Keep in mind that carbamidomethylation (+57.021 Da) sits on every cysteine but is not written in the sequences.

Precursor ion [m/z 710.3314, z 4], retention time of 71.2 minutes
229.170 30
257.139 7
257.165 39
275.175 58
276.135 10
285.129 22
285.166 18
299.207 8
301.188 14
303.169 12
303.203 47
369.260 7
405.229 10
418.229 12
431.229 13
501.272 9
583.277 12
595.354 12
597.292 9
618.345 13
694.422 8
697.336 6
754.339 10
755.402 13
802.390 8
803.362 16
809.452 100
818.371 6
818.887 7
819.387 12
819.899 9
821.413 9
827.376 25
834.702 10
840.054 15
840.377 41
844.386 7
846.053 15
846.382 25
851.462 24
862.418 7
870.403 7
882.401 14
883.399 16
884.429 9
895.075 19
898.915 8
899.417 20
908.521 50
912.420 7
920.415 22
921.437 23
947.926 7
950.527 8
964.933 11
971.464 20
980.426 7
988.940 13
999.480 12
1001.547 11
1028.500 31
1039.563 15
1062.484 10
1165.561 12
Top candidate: [+42.0106]-LFQFHFHWGSTNEHGSEHTVDGVK, probability 80%
Peak labels:
275.175 a2+
303.203 y3+
1028.500 y10+
827.376 y16++
920.415 y17++
971.464 y9+
895.075 y23+++
803.362 y21+++
988.940 y18++
755.402 y7+
431.229 b3+
618.345 y6+
418.229 y4+
583.277 y11++
999.480 b7+
303.169 b2+
1165.561 y11+
754.339 y20+++
1062.484 y19++
862.418 b6+
980.426 y18-NH3++
697.336 b5-H2O+
818.371 y16-H2O++

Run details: The origin of the sample is Homo sapiens. The sample: material: wound fluid; clinical group: fingertip amputation wound; treatment: silicone finger cap. The sample was digested using trypsin. Data acquired on Q Exactive HF.